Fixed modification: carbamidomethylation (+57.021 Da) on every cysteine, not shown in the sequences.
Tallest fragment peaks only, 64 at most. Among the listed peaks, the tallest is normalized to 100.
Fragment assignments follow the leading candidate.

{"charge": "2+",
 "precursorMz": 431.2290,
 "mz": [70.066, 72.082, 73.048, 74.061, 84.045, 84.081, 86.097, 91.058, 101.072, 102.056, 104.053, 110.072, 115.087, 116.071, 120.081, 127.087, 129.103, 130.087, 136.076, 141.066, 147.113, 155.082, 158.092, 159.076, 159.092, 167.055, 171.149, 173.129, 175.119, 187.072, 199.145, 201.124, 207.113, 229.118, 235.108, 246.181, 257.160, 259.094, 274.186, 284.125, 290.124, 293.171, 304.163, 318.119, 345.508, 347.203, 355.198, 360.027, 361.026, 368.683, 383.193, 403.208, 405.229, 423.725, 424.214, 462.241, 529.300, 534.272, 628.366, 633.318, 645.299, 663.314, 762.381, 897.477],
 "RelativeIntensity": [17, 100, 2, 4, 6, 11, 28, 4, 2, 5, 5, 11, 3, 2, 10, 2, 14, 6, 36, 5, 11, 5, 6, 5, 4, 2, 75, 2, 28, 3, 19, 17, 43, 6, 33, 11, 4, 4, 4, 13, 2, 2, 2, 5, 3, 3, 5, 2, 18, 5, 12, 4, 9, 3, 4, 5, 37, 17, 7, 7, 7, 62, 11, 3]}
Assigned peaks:
m/z 175.12: y1 +R
m/z 274.19: y2 +V
m/z 405.23: y3 +M
m/z 534.27: y4 +E
m/z 663.31: y5 +E
m/z 762.38: y6 +V
m/z 199.15: b2 +VV
m/z 158.09: y1-NH3
m/z 257.16: y2-NH3
m/z 645.30: y5-H2O
m/z 171.15: a2
m/z 201.12: int(VE-CO)
m/z 229.12: int(VE)
m/z 259.09: int(EE)
m/z 72.08: imm. V
m/z 84.05: imm. E-H2O
m/z 102.06: imm. E
m/z 104.05: imm. M
First choice: VVEEMVR (prob. 0.99)
Modified residues: none
Formula: C36H64N10O12S
Intensity explained: 48%
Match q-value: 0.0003
Neutral mass: 860.443 Da
Residues whose order the peaks leave open: none

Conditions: The sample was sourced from Sordaria macrospora. Mycelium ground in liquid nitrogen, lysed, SDS-denatured; biotinylated proteins enriched on Strep-Tactin Sepharose, short SDS-PAGE, in-gel trypsin digest, C18 StageTips; nanoLC C18 50 cm, Q Exactive HF, HCD, label-free quantification (MaxQuant). Sample details: material: mycelium; medium: Sordaria Westergaard's medium with 50 nM biotin and 40 mg/L arginine; time: 4 days growth; treatment: biotin boost 10 µM, 30 min; extract: biotin affinity purification (Strep-Tactin). Digestion protease: trypsin. Recorded on Q Exactive HF. Multiply charged fragments may be listed at their singly charged m/z, since the data were charge-deconvoluted.